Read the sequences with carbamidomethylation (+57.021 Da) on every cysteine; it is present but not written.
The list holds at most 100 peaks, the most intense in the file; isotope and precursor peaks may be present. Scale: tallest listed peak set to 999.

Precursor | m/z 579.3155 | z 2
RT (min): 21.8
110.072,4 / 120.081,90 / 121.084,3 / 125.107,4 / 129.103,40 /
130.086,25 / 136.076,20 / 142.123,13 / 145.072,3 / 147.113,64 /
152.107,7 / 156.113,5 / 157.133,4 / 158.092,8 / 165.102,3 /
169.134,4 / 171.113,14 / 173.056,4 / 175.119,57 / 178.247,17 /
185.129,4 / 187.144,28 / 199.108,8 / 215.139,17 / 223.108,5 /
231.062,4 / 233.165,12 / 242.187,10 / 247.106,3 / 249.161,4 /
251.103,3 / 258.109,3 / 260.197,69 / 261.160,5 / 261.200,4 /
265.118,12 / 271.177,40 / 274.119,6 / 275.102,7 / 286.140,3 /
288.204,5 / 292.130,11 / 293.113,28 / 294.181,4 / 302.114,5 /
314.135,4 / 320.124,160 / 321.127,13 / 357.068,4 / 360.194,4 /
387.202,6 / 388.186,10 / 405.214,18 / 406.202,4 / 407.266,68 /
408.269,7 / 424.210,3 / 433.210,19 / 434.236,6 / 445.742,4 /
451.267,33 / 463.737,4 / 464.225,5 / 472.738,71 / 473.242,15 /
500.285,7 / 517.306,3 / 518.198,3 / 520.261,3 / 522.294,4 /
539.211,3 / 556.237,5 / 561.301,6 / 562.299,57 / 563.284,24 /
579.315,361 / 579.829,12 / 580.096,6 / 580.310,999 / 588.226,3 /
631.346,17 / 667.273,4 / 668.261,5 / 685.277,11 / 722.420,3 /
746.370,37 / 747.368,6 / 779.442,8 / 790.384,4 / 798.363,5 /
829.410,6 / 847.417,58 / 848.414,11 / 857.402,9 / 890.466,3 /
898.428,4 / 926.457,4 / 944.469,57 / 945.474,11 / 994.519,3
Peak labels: 129.10 (y1-18), 130.09 (y1-17), 147.11 (y1), 187.14 (a2), 215.14 (b2), 242.19 (y2-18), 260.20 (y2), 261.20 (y2 iso1), 294.18 (b3-18), 463.74 (y8-17^2), 517.31 (y4), 579.32 (p^2), 631.35 (y5), 829.41 (y7-17), 898.43 (b8), 926.46 (y8-17)
Sequence: LTPTNNQELK, probability 0.90
Modifications: none | Monoisotopic mass: 1156.6088 Da | Bonds covered: 5 of 9 | Observed mass: 1156.616 Da

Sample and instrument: Sample from Moorella thermoacetica ATCC 39073. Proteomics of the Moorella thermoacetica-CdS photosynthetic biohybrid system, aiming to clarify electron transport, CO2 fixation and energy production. Conditions of this sample: strain: ATCC 39073. Digest: trypsin. Note that the data were acquired on Orbitrap Fusion Lumos with HCD fragmentation.